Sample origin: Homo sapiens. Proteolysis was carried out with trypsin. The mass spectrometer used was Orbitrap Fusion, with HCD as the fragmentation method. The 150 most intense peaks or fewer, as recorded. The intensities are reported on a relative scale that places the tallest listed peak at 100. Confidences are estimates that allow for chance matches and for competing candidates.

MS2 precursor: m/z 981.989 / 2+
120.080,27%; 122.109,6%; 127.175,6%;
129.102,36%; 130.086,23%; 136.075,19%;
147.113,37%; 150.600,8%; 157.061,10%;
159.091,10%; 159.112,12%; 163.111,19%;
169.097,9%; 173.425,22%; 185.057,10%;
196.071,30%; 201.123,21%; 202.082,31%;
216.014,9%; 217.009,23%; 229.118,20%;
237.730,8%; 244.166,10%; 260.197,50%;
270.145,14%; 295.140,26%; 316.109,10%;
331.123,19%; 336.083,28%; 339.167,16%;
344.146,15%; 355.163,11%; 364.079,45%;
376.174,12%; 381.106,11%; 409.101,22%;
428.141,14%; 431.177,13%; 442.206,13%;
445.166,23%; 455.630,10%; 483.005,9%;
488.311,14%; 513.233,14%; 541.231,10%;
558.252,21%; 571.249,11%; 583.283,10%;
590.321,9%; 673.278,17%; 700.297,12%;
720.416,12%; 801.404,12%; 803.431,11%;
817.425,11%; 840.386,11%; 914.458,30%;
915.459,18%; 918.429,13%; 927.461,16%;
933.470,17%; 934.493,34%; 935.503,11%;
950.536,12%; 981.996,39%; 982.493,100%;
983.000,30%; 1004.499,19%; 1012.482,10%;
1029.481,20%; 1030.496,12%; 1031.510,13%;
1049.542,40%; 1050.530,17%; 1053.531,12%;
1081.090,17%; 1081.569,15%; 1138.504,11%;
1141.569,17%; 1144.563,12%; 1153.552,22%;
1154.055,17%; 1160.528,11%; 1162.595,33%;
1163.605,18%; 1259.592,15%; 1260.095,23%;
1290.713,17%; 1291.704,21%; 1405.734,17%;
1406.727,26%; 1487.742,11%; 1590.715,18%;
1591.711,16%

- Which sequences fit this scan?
  SNENLDKIDMSLDDIIK
Confidence in the match: 99%

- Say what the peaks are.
  129.10 y1-H2O, 130.09 y1-NH3, 147.11 y1, 185.06 b2-NH3, 202.08 b2, 260.20 y2, 331.12 b3, 344.15 internal LDD, 428.14 b4-NH3, 431.18 internal SLDD, 445.17 b4, 488.31 y4, 541.23 b5-NH3, 558.25 b5, 673.28 b6, 914.46 b8, 915.46 b8 iso1, 934.49 y8, 935.50 y8 iso1, 1029.48 b9, 1031.51 y9-H2O, 1160.53 b10, 1162.60 y10, 1163.61 y10 iso1, 1290.71 y11, 1405.73 y12, 1406.73 y12 iso1, 1590.72 b14, 1591.71 b14 iso1

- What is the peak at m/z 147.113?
  The ion observed at m/z 147.113 is y1. It represents the last residue (K), charge 1+.

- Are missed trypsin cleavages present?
  Count: 1. Location: after K7.

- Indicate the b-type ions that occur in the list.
  b2, b3, b4, b5, b6, b8, b9, b10 and b14.

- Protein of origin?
  UAP56-interacting factor (FYTTD1, Q96QD9), residues 23 to 39.